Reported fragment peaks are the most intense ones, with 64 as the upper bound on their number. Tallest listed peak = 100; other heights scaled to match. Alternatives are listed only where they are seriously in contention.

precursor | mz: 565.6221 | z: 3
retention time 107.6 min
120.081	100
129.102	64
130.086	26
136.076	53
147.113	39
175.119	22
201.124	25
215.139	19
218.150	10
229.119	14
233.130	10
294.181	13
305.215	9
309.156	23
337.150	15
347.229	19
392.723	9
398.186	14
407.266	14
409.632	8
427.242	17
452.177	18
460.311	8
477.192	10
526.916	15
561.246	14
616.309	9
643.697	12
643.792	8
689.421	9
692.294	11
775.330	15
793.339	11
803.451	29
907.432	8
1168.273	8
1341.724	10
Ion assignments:
129.10,y1-H2O
136.08,Imm-Y
147.11,y1
803.45,y7
130.09,y1-NH3
347.23,y3
775.33,b6-H2O
561.25,b4
398.19,b3
692.29,b5
793.34,b6
233.13,a2
460.31,y4
Call: M(ox)LHYMTVDDLLSLK (prob. 98%)
Modifications: oxidation on M1 | Error: +1.5 ppm | Share of listed intensity explained: 43% | Bonds covered: 8 of 13 | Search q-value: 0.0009 | Species: Homo sapiens | Observed mass: 1693.844 Da | Stretches of unproven order: M1-H3, D8-L10, S12-L13

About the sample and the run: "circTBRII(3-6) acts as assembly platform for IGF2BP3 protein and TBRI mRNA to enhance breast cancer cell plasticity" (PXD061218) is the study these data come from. Biological source: Homo sapiens. Recorded for this sample: strain: MDA-MB-231; material: cell lysate; extract: RNA pull-down with biotinylated antisense probe, on-bead tryptic digest. Protease: trypsin. Spectra were acquired by HCD fragmentation; the instrument was Orbitrap Exploris 480.